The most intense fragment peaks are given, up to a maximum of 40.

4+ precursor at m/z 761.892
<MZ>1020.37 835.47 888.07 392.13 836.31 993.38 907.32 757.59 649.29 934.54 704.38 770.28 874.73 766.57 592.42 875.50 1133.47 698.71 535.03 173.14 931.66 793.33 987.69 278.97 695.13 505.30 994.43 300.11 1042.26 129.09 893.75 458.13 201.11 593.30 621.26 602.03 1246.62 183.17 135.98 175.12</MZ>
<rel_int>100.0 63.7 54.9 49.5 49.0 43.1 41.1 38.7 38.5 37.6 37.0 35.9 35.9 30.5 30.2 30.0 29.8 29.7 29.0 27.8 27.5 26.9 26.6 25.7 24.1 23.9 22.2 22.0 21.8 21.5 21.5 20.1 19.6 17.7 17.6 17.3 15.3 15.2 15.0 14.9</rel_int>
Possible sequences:
#1 TMVREGKEHDLSISSDSTHVTLYGLLR: 0.98
Elemental formula: C130H214N38O44S | Bonds covered: 11 of 26 | Protein match: Oxysterol-binding protein-related protein 8 (Osbpl8, B9EJ86) | Residues: 273-299 | Taxon: Mus musculus | Order not shown by the fragments: T1-H9, S12-D16, S17-T18, T21-L22
Peak annotations: 835.47 (y7+) | 757.59 (parent-H2O++++) | 649.29 (b11++) | 934.54 (y8+) | 704.38 (b19+++) | 874.73 (y16++) | 592.42 (b10++) | 535.03 (b9++) | 931.66 (y17++) | 987.69 (b18++) | 893.75 (b16++) | 458.13 (y4+) | 201.11 (y3++) | 621.26 (y5+) | 135.98 (imm Y) | 175.12 (y1+)

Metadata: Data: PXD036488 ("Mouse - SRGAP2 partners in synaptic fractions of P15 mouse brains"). The sample was sourced from Mus musculus. Experimental condition: strain: Swiss; material: brain synaptic membrane fraction; time: postnatal day 15; extract: co-immunoprecipitation, on-bead tryptic digest. Proteolysis: trypsin. Fragment spectra were generated by HCD and measured on Orbitrap Fusion. Fragments were measured at unit resolution, so match them within 0.5 m/z.